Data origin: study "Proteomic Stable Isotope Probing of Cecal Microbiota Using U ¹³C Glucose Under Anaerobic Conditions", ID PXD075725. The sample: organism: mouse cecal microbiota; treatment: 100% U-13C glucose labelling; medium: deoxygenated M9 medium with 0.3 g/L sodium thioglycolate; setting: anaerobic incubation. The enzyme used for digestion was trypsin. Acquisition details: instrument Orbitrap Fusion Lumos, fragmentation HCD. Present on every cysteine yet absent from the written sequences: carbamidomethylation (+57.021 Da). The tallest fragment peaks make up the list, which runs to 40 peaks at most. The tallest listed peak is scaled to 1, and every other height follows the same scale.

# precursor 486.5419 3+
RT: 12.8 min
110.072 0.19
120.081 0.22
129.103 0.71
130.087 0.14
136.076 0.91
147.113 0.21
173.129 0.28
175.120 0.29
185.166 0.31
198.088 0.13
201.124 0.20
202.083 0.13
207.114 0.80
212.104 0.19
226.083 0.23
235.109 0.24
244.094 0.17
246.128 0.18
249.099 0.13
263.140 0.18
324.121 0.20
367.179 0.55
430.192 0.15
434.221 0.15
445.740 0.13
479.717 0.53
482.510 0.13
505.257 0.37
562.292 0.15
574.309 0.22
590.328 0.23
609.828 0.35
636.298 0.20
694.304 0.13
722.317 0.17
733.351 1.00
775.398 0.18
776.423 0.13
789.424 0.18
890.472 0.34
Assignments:
y1: 175.120
y6: 722.317
y7^2: 430.192
b2: 202.083
H immonium: 110.072
Y immonium: 136.076
Proposed peptide: SNYAYHTEAMDR (90%)
Mods: none
Molecular formula: C61H88N18O22S
Calculated mass: 1456.6041 Da
Bonds covered: 4 of 11
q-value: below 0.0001
Precursor neutral mass: 1456.604 Da
Residues whose order the peaks leave open: S1-N2, Y3-Y5, T7-D11